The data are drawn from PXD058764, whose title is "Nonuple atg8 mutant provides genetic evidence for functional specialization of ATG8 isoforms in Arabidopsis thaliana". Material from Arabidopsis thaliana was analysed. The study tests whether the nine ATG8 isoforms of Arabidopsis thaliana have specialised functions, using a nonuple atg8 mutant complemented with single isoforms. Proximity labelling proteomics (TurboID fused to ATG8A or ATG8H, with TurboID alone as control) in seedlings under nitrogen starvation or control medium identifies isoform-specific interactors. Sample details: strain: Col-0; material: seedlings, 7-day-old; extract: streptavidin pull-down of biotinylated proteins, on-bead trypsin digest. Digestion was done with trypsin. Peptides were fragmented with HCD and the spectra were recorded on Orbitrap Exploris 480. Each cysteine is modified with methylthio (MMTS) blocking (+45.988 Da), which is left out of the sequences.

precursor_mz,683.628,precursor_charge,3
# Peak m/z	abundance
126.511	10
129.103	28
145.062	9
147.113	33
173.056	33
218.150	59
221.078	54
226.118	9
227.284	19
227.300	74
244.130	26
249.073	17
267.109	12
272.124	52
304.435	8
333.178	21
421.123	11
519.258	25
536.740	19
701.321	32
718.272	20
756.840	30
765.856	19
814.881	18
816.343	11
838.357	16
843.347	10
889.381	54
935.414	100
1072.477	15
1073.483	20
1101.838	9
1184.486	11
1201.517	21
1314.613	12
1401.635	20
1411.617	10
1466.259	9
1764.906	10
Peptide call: DGVCVQSLEHPGCIWDAK
Confidence: confident, 99%
Modifications: only the fixed ones; Elemental formula: C86H133N23O27S4; Bond coverage: 13 of 17; Protein: Transducin family protein / WD-40 repeat family protein (At3g18860, F4J9W8); Location: 258-275; Order not shown by the fragments: D1-G2, V5-Q6, G12-I14
Ion assignments: y1 = 147.113, y2 = 218.150, y3 = 333.178, y4 = 519.258, y7 = 838.357, y8 = 935.414, y9 = 1072.477, y9²⁺ = 536.740, y10 = 1201.517, y11 = 1314.613, y12 = 1401.635, y12²⁺ = 701.321, y14²⁺ = 814.881, y15²⁺ = 889.381, b2 = 173.056, b3 = 272.124, b4 = 421.123, y1-H2O = 129.103, y10-NH3 = 1184.486, y13-NH3²⁺ = 756.840, a2 = 145.062, a3 = 244.130, internal-VC-CO = 221.078, internal-VC = 249.073, internal-EH = 267.109, internal-PGCIWD = 718.272, y9 isotope = 1073.483